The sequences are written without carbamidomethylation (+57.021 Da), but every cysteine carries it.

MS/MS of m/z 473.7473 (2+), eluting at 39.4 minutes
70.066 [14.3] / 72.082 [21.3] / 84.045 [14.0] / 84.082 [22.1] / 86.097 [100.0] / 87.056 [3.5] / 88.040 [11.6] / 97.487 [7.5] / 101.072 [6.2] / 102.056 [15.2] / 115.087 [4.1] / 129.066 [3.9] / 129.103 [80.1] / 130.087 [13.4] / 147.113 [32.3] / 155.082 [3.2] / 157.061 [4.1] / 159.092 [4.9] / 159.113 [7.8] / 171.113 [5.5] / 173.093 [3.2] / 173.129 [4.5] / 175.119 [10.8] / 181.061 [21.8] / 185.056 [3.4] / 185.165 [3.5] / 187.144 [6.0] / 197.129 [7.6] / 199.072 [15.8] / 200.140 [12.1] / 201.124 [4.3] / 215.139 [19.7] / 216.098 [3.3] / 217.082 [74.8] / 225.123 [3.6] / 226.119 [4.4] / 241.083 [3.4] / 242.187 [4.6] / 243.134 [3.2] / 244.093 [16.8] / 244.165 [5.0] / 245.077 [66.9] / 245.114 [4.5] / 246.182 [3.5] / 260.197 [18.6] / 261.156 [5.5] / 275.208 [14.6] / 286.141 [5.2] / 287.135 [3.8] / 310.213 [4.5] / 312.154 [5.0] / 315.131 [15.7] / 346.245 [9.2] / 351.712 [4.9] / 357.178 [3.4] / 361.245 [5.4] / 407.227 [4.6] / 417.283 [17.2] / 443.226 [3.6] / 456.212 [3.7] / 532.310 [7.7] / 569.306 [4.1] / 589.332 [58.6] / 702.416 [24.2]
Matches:
1. DEIGDAAKK [99%]
Formula: C39H67N11O16
Precursor mass error: +3.5 ppm
Explained intensity: 73%
Backbone bonds with an ion: 7 of 8
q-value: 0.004
Observed mass: 945.480 Da
Order not shown by the fragments: D1-E2
Peak identities: 147.113 y1 | 275.208 y2 | 346.245 y3 | 417.283 y4 | 532.310 y5 | 589.332 y6 | 702.416 y7 | 351.712 y7++ | 245.077 b2 | 129.103 y1-H2O | 130.087 y1-NH3 | 407.227 y8-H2O++ | 88.040 a1 | 217.082 a2 | 171.113 int(IG) | 200.140 int(AK) | 215.139 int(EI-CO) | 225.123 int(EI-H2O) | 243.134 int(EI) | 244.093 int(GDA) | 286.141 int(IGD) | 315.131 int(GDAA) | 357.178 int(IGDA) | 84.045 immonium E-H2O | 84.082 immonium K-NH3 | 86.097 immonium L/I | 102.056 immonium E

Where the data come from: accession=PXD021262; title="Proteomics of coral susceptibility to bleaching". Sample details: organism: Montipora capitata; material: coral tissue and skeletal matrix. The digest was prepared with trypsin. Instrument: Q Exactive; fragmentation: HCD.